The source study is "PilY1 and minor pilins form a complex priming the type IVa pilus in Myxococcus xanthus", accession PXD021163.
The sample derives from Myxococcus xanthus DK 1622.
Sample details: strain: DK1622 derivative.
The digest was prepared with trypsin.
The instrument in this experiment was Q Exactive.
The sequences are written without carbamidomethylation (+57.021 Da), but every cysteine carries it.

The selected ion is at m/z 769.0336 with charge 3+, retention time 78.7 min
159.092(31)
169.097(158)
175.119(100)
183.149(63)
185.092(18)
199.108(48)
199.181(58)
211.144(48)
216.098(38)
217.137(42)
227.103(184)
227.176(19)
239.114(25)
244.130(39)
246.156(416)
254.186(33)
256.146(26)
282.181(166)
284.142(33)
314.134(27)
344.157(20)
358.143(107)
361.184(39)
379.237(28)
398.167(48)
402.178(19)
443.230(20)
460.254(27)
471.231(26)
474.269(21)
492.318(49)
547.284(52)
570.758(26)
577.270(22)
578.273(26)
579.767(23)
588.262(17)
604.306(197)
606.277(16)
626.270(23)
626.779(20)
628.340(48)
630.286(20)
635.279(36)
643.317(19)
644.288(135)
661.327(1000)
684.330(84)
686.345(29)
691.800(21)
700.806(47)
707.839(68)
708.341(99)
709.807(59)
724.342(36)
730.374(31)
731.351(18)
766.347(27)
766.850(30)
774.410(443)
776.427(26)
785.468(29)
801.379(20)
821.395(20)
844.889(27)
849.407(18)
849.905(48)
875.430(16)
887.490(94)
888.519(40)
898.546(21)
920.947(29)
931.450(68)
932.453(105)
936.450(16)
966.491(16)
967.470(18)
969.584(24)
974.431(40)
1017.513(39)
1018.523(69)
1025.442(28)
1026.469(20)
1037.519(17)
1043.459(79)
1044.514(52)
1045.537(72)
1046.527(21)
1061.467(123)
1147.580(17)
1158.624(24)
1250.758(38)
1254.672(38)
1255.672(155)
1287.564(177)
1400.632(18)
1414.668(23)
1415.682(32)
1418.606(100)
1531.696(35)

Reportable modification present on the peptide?
Nope.

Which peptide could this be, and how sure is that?
GPLGDHFYSSPEMLLGGSVDAR
Estimated confidence: firm, 99%

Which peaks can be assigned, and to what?
y_1 = 175.119; y_2 = 246.156; y_3 = 361.184; y_4 = 460.254; y_5 = 547.284; y_6 = 604.306; y_7 = 661.327; y_8 = 774.410; y_9 = 887.490; y_11 = 1147.580; b_6 = 577.270; b_7 = 724.342; b_9 = 974.431; b_10 = 1061.467; b_11^2+ = 579.767; b_12 = 1287.564; b_12^2+ = 644.288; b_13 = 1418.606; b_13^2+ = 709.807; b_14 = 1531.696; b_14^2+ = 766.347; y_3-NH3 = 344.157; y_4-NH3 = 443.230; y_7-H2O = 643.317; b_10-H2O = 1043.459; b_11-H2O^2+ = 570.758; b_12-H2O^2+ = 635.279; b_13-H2O^2+ = 700.806; int. PL-CO = 183.149; int. SP = 185.092; int. PE-CO = 199.108; int. LL-CO = 199.181; int. PL = 211.144; int. PE = 227.103; int. LL = 227.176; int. GSV = 244.130; int. SPE = 314.134; int. PEM = 358.143; int. PEML = 471.231; b_14^2+ isotope = 766.850

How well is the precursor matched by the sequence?
The theoretical value, m/z 769.0354, yields a relative error of -2.4 ppm.